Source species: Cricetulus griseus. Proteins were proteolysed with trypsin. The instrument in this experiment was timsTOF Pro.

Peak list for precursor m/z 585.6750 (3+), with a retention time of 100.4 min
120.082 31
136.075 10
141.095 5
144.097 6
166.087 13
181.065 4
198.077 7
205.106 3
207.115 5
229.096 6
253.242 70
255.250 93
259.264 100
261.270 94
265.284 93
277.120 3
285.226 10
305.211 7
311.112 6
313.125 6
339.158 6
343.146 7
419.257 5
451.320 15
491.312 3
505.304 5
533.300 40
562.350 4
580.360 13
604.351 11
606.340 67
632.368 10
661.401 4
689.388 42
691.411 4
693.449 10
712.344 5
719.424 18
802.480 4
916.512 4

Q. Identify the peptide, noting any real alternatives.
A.
#1 (+304.21)-VSDIQSQLEK(+304.21), firm

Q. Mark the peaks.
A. cleaved tag 305.211; y1 451.320; b2 491.312; y2-H2O 562.350; y2 580.360; b3 606.340; y3 693.449; b4 719.424; b6-H2O 916.512

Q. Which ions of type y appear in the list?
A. y1, y2 and y3.

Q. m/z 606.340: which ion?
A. It is b3 at m/z 606.340: the first 3 residues (VSD), charge 1+.

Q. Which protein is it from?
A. ATP-dependent RNA helicase (Ddx18, A0A9J7JSD0), residues 545 to 554; the same sequence is also encoded elsewhere (other genes: 1).

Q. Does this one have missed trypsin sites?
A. No, none.